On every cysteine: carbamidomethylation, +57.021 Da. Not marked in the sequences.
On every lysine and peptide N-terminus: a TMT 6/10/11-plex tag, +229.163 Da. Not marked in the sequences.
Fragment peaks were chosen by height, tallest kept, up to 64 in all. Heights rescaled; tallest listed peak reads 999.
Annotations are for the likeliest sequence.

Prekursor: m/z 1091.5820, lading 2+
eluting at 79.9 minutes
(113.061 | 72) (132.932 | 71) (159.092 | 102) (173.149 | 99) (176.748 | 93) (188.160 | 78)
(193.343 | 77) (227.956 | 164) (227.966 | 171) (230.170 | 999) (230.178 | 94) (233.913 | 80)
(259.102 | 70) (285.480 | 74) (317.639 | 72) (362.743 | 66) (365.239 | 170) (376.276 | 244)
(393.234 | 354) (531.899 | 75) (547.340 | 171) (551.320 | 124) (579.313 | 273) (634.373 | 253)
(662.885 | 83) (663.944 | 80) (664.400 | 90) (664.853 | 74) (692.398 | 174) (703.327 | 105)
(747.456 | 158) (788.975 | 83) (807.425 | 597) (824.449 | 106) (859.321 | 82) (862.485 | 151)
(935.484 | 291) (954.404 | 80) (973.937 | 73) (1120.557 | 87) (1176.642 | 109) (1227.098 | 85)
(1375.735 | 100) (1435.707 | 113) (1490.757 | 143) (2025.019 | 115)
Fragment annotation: y1 at 376.276, y3 at 547.340, y4 at 634.373, y5 at 747.456, y6 at 862.485, y9 at 1176.642, y11 at 1375.735, y12 at 1490.757, b1 at 393.234, b2 at 579.313, b3 at 692.398, b4 at 807.425, b5 at 935.484, b7 at 1120.557, b10 at 1435.707, a1 at 365.239, a2 at 551.320, a3 at 664.400, internal SGN at 259.102, imm W at 159.092, tag ion at 230.170
Peptide: YWLDQANSLDLSGNK - 99%
PTMs: only the fixed ones
Error: +1.0 ppm
Bond coverage: 12 of 14
Taxon: Drosophila melanogaster
Order taken from the database: S8-L9, G13-N14

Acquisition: Material from Drosophila melanogaster was analysed. The study asks how the Cul4-DDB1 substrate receptor BRWD3 controls H3K4 methylation in Drosophila. Anti-HA immunoprecipitates from embryos expressing BRWD3-HA and from Oregon-R control embryos (three biological replicates each) were TMT-labelled, pooled and analysed together to find BRWD3 interactors. Recorded for this sample: material: embryos; time: 18-24 h after egg laying; extract: anti-HA immunoprecipitation; mixed conditions: BRWD3-HA IP and Oregon-R control IP, 3 replicates each. Peptides were generated by digestion with trypsin. Peptides were fragmented with HCD and the spectra were recorded on Orbitrap Fusion.